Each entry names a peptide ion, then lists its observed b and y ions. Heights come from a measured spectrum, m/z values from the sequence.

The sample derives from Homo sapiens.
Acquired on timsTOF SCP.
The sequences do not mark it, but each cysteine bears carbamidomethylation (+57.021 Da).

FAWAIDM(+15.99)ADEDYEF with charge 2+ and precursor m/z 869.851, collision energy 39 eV
295.129	47	y2
405.192	31	b3
458.192	48	y3
476.229	100	b4
573.219	7	y4
589.313	49	b5
702.262	56	y5
817.289	38	y6
851.376	66	b7
888.326	55	y7
922.413	41	b8
1035.361	26	y8
1037.440	72	b9
1166.482	24	b10
1263.472	20	y10
1281.509	46	b11

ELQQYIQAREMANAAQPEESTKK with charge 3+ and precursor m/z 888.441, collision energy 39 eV
371.193	65	b3
463.287	93	y4
499.251	100	b4
630.323	49	b10++
662.314	88	b5
731.361	77	b12++
818.425	37	y7
823.901	77	b14++
859.420	60	b15++
903.457	38	b7
923.449	95	b16++
944.963	66	y17++
946.484	57	y8
1001.505	72	y18++
1017.521	85	y9
1147.066	67	y20++

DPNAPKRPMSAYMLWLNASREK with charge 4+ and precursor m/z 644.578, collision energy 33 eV
398.167	56	b4
409.230	81	y7++
502.270	45	y8++
519.289	48	y4
590.326	48	y5
664.824	64	b12++
704.369	58	y6
730.345	71	b13++
779.416	38	b7
786.887	100	b14++
817.453	36	y7
1003.532	39	y8
1116.616	40	y9

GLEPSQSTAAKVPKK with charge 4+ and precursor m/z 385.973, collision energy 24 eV
371.253	100	y7++
372.261	35	y3
465.293	62	y9++
471.329	7	y4
572.838	94	y11++
599.424	30	y5
612.299	49	b6
670.461	5	y6
741.498	28	y7
842.546	36	y8
929.578	56	y9

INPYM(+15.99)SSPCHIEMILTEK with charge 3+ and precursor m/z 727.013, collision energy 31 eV
325.187	16	b3
377.203	35	y3
488.250	47	b4
488.773	29	y8++
602.250	49	b10++
635.286	12	b5
637.318	43	y10++
685.844	24	y11++
723.313	36	b12++
846.394	29	y14++
863.454	18	y7
906.403	26	b8
976.452	100	y16++
976.538	30	y8
1370.681	20	y11

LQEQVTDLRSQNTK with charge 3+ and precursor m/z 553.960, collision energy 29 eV
242.150	47	b2
362.203	58	y3
371.193	41	b3
423.743	75	y7++
481.257	76	y8++
490.262	45	y4
499.251	72	b4
531.781	81	y9++
577.294	5	y5
581.315	100	y10++
645.344	53	y11++
709.865	98	y12++
733.395	74	y6
773.895	47	y13++
846.479	14	y7
961.506	27	y8
1062.554	40	y9
1161.622	20	y10

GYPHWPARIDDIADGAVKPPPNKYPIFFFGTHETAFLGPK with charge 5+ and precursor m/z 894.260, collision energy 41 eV
244.166	94	y2
455.204	57	b4
500.267	77	y9++
641.283	55	b5
652.835	70	y12++
654.810	49	b11++
711.352	42	b12++
726.370	6	y13++
733.424	31	y7
904.972	46	y16++
917.947	47	b17++
981.995	67	b18++
999.526	18	y9
1156.099	100	y20++
1253.152	34	y22++

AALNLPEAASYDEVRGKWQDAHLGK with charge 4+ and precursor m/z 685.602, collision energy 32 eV
256.166	51	b3
370.208	59	b4
483.293	24	b5
780.425	59	b8
819.921	100	y14++
944.969	50	y16++
1016.006	72	y18++

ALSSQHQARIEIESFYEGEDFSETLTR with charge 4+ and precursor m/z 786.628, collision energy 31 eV
276.167	30	y2
389.251	22	y3
490.298	29	y4
546.799	46	b10++
549.259	37	y9++
577.770	42	y10++
619.341	58	y5
667.862	38	b12++
706.373	43	y6
723.823	16	y12++
732.384	26	b13++
775.900	38	b14++
849.434	46	b15++
853.441	42	y7
930.966	36	b16++
968.468	10	y8
995.487	29	b17++
1088.519	28	b19++
1097.511	8	y9
1146.032	100	b20++
1154.532	21	y10

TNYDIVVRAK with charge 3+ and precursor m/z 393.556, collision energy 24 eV
400.753	100	y7++
473.319	98	y4
494.188	92	b4
572.388	71	y5
685.472	57	y6
800.499	88	y7

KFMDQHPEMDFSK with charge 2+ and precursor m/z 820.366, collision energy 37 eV
381.213	98	y3
522.238	77	b4
627.281	100	y5
853.376	87	y7
990.435	47	y8
1118.494	72	y9

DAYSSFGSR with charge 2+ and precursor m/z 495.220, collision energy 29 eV
262.151	17	y2
319.172	40	y3
350.135	10	b3
437.167	10	b4
466.241	52	y4
553.273	50	y5
640.305	100	y6
671.267	7	b6
803.368	42	y7
874.405	27	y8

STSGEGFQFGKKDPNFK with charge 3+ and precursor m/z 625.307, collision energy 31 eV
333.140	18	b4
408.224	14	y3
462.183	23	b5
505.277	30	y4
540.795	34	y9++
604.825	34	y10++
620.304	36	y5
666.273	26	b7
678.359	29	y11++
685.323	40	b13++
706.870	25	y12++
748.399	10	y6
771.391	28	y13++
799.902	27	y14++
843.418	100	y15++
893.942	27	y16++
933.515	20	y8
1080.584	13	y9
1208.642	3	y10